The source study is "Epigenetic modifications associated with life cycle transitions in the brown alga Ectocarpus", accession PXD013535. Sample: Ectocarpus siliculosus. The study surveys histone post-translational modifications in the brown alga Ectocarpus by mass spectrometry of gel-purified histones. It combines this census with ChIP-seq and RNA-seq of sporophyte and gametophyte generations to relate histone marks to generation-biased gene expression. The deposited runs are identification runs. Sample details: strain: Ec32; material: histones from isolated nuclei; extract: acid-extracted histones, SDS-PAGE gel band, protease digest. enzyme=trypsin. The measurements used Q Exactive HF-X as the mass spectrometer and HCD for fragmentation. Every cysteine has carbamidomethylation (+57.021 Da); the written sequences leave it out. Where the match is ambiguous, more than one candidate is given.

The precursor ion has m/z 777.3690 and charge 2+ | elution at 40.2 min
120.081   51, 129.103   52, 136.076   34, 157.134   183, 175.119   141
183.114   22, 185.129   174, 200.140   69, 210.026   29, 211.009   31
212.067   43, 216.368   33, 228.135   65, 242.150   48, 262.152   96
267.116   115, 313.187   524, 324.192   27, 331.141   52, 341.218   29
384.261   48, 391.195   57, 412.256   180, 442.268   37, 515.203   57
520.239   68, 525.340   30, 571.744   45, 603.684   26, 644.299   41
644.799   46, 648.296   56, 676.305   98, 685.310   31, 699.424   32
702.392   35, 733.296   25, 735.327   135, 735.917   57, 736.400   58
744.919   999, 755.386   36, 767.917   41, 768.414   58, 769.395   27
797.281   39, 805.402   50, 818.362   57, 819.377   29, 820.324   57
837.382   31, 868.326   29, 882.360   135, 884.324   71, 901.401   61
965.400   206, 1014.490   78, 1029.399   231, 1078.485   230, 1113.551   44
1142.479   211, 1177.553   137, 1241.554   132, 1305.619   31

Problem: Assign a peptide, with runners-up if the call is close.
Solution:
- ALQVIM(+15.99)M(+15.99)SQEESR - 0.99

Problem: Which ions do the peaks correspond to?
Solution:
157.134  a2
175.119  y1
185.129  b2
200.140  int(QV-CO)
228.135  int(QV)
242.150  int(LQ)
262.152  y2
313.187  b3
341.218  int(LQV)
384.261  a4
391.195  y3
412.256  b4
515.203  y8 2+
520.239  y4
525.340  b5
571.744  y9 2+
648.296  y5
676.305  y11-H2O 2+
685.310  y11 2+
735.327  y6
818.362  y7-CH4SO
882.360  y7
965.400  y8-CH4SO
1029.399  y8
1078.485  y9-CH4SO
1142.479  y9
1177.553  y10-CH4SO
1241.554  y10
1305.619  y11-CH4SO

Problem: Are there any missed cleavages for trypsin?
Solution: Zero.

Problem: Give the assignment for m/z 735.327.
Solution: The m/z 735.327 peak is y6, meaning the last 6 residues (SQEESR), charge 1+.

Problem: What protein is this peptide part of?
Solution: ATP-dependent Clp protease ATP-binding subunit clpA homolog (clpC, D1J7B8), residues 9 to 21.